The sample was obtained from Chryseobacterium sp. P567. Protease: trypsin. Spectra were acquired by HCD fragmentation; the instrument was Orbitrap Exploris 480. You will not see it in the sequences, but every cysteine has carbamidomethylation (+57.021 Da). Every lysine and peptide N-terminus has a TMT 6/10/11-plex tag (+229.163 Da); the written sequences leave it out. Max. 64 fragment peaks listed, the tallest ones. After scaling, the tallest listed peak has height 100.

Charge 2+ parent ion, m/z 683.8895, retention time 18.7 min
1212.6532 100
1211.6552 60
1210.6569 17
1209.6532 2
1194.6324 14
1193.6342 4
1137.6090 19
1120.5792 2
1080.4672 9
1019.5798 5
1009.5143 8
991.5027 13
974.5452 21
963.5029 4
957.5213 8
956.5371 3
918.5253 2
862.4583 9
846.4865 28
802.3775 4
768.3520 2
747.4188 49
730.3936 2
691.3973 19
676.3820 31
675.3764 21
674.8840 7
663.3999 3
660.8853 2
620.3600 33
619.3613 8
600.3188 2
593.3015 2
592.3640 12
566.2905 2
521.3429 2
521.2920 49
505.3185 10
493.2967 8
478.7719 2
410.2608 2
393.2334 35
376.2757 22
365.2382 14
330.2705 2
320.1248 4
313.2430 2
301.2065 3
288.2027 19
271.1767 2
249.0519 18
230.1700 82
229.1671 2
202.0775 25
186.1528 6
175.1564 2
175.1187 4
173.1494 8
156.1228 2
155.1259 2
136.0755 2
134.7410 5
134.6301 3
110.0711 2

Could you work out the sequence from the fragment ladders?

The precursor at m/z 683.8895, charge 2+, has a neutral mass of 1365.764 Da.

Series: y; read from: C-terminus; start: water plus a proton (19.018):
y1 376.2757: +357.2579 = K(+229.16)
y2 505.3185: +129.0428 = E
y3 619.3613: +114.0428 = N
y4 676.3820: +57.0207 = G
y5 747.4188: +71.0368 = A
y6 846.4865: +99.0677 = V
y7 974.5452: +128.0587 = Q
Subtract the last y ion from the whole peptide (MH+): 392.23 = Y with the terminal +229.16

Series: b; read from: N-terminus; start: a proton (1.007):
b1 393.2334: +392.2261 = Y with the terminal +229.16
b2 521.2920: +128.0586 = Q
b3 620.3600: +99.0680 = V
b4 691.3973: +71.0373 = A
b6 862.4583: +171.0610 = perhaps G + N (order unknown)
b7 991.5027: +129.0444 = E
Whole peptide (MH+, less water) minus the last b ion: 357.26 = K(+229.16)

Match = YQVAGNEK, mass (calc.) = 1365.766 Da.

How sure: 99%
Interpreted peaks:
* 136.0755 = immonium Y
* 230.1700 = intact tag
* 365.2382 = a1
* 376.2757 = y1
* 393.2334 = b1
* 478.7719 = y7-H2O++
* 493.2967 = a2
* 505.3185 = y2
* 521.2920 = b2
* 592.3640 = a3
* 619.3613 = y3
* 620.3600 = b3
* 663.3999 = a4
* 674.8840 = precursor-H2O++
* 675.3764 = precursor-NH3++
* 676.3820 = y4
* 691.3973 = b4
* 730.3936 = y5-NH3
* 747.4188 = y5
* 846.4865 = y6
* 862.4583 = b6
* 956.5371 = y7-H2O
* 957.5213 = y7-NH3
* 963.5029 = a7
* 974.5452 = y7
* 991.5027 = b7